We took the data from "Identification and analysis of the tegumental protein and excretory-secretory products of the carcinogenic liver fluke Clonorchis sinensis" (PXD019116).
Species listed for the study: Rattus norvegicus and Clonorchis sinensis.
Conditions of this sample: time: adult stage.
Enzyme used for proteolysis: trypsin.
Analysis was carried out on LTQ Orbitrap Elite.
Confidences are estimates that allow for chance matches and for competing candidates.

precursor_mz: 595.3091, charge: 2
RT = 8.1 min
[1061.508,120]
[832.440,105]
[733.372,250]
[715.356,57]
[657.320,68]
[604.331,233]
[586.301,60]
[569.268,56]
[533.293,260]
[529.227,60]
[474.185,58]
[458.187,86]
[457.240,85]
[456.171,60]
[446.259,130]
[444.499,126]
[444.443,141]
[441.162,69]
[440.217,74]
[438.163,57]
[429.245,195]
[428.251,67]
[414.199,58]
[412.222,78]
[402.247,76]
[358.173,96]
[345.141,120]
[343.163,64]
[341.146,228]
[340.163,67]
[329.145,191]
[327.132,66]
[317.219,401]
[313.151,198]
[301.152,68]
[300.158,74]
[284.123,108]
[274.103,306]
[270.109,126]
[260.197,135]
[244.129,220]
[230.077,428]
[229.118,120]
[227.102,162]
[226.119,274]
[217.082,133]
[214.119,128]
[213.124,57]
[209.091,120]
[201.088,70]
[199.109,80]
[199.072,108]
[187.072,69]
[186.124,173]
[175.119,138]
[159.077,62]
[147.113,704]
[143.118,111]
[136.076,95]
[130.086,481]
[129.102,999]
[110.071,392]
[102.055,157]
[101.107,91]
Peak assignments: y1 +K 147.113, y2 +I 260.197, y3 +G 317.219, y4 +E 446.259, y5 +S 533.293, y6 +A 604.331, y7 +E 733.372, y8 +V 832.440, y10 +DN 1061.508, b2 +KD 244.129, b3 +N 358.173, b4 +V 457.240, b6 +EA 657.320, y1-H2O 129.102, y1-NH3 130.086, y4-H2O 428.251, y7-H2O 715.356, b2-H2O 226.119, b2-NH3 227.102, b3-H2O 340.163, b3-NH3 341.146, b4-NH3 440.217, a1 101.107, a4 429.245, precursor-H2O^2 586.301, internal-AS 159.077, internal-NV-CO 186.124, internal-EG 187.072, internal-SE-H2O 199.072, internal-EA 201.088, internal-NV 214.119, internal-SE 217.082, internal-VE 229.118, internal-DN 230.077, internal-SEG 274.103, internal-VEA 300.158, internal-DNV 329.145, internal-NVE 343.163, internal-ASEG 345.141, internal-NVEA 414.199, internal-DNVE 458.187, immonium E 102.055
Proposed sequence: KDNVEASEGIK (almost certain, 99%)
Elemental formula: C49H84N14O20
Calculated mass: 1188.5986 Da
Bond coverage: 10 of 10
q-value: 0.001
Precursor neutral mass: 1188.604 Da
Specificity: one end was not made by the enzyme
Order not shown by the fragments: none